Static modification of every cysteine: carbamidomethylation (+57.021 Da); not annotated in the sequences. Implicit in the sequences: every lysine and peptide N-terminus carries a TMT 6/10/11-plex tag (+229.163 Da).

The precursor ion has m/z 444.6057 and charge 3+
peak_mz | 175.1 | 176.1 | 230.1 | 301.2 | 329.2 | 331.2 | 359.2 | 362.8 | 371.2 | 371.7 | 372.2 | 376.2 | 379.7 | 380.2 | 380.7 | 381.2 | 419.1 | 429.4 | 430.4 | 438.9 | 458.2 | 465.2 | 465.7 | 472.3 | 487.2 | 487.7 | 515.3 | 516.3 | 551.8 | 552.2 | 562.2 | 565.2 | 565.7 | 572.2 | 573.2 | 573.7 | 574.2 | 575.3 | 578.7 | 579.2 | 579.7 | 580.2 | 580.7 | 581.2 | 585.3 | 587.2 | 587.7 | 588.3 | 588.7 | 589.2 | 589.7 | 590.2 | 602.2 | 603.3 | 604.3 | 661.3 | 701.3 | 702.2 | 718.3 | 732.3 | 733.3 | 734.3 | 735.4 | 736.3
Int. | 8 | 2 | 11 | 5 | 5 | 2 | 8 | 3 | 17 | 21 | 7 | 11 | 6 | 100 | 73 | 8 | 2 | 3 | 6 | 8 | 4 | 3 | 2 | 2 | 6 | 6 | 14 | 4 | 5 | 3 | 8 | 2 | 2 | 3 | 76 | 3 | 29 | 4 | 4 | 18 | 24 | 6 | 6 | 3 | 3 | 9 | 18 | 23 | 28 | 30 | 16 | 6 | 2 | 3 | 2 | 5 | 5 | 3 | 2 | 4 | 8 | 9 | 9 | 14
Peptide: EVDQVKR
How sure: 0.90
Mods: only the fixed ones | Elemental formula: C52[13C]8H104N14[15N]2O17 | Calculated monoisotopic mass: 1330.7974 Da | Precursor mass error: -1.6 ppm | Bonds covered: 5 of 6 | Stretches of unproven order: V5-K6
Assigned peaks: 380.2 = y4++; 573.2 = b3; 579.7 = b6++; 515.3 = y2-NH3; 359.2 = b1; 175.1 = y1; 701.3 = b4; 458.2 = b2; 516.3 = y2-NH3 M+1; 702.2 = b4 M+1

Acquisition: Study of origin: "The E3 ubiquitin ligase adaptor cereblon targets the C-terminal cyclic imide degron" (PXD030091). Organisms in this study: Homo sapiens and Bos taurus. Recorded for this sample: strain: MM.1S; material: cells. Proteolysis: trypsin. Tandem mass spectra were obtained on Orbitrap Fusion Lumos by means of CID fragmentation. Fragment tolerance: 0.5 m/z.